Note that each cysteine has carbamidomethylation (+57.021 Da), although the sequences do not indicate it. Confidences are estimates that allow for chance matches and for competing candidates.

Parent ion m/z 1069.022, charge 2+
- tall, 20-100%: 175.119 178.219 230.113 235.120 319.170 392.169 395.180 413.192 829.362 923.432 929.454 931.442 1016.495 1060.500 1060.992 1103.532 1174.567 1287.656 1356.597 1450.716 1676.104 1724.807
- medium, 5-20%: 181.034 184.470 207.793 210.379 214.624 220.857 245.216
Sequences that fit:
- EGAQTSIYLASSPEVEGVSGR | probable, 90%
Modifications: none | Formula: C90H145N25O35 | Monoisotopic mass: 2136.0335 Da | Share of listed intensity explained: 39% | Bonds covered: 8 of 20 | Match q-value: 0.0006 | Protein: Retinol dehydrogenase 14 (RDH14, Q9HBH5) | Protein positions: 281-301 | Protein's organism: Homo sapiens | Neutral mass: 2136.029 Da | Specificity: one end was not made by the enzyme
Peak identities: 175.119 -> y1, 230.113 -> a3, 319.170 -> y3, 929.454 -> y9, 1016.495 -> y10, 1060.500 -> precursor-NH3++, 1103.532 -> y11, 1174.567 -> y12, 1287.656 -> y13, 1450.716 -> y14

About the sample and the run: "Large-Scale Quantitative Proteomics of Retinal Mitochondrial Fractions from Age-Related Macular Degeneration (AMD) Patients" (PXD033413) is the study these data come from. In terms of species, the sample is from Homo sapiens. Conditions of this sample: material: retinal pigment epithelium, organelle-enriched fraction; clinical group: early AMD (Minnesota Grading System stage 2). Protease for the digest: trypsin. Run on Orbitrap Fusion Lumos.